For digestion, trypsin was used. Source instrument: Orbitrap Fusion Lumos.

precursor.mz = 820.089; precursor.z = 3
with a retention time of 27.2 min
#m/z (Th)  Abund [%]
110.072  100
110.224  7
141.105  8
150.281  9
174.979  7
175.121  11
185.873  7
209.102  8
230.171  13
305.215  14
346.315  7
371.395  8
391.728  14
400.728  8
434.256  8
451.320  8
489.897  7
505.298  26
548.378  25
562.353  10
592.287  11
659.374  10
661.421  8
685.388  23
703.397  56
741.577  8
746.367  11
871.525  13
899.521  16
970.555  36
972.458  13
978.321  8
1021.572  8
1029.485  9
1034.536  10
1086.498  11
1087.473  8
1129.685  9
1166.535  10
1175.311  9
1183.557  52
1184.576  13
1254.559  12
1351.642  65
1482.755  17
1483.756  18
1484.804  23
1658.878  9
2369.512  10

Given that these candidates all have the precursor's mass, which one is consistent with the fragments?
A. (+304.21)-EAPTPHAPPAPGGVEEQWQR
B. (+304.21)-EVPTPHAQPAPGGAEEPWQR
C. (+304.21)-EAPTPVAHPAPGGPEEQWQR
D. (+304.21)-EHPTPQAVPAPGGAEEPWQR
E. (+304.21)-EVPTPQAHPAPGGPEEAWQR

The answer is (+304.21)-EAPTPVAHPAPGGPEEQWQR, option C. Count the b and y ions that match: 6 for A, 4 for B, 13 for C, 4 for D and 4 for E.

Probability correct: 0.99
Ion assignments:
| m/z | ion |
|---|---|
| 110.072 | imm. H |
| 175.121 | y1 |
| 209.102 | AH internal |
| 305.215 | intact tag |
| 434.256 | b1 |
| 505.298 | b2 |
| 592.287 | y10^2 |
| 685.388 | b4-18 |
| 703.397 | b4 |
| 746.367 | y5 |
| 871.525 | a6 |
| 899.521 | b6 |
| 970.555 | b7 |
| 972.458 | y7 |
| 1029.485 | y8 |
| 1086.498 | y9 |
| 1166.535 | y10-17 |
| 1183.557 | y10 |
| 1351.642 | y12 |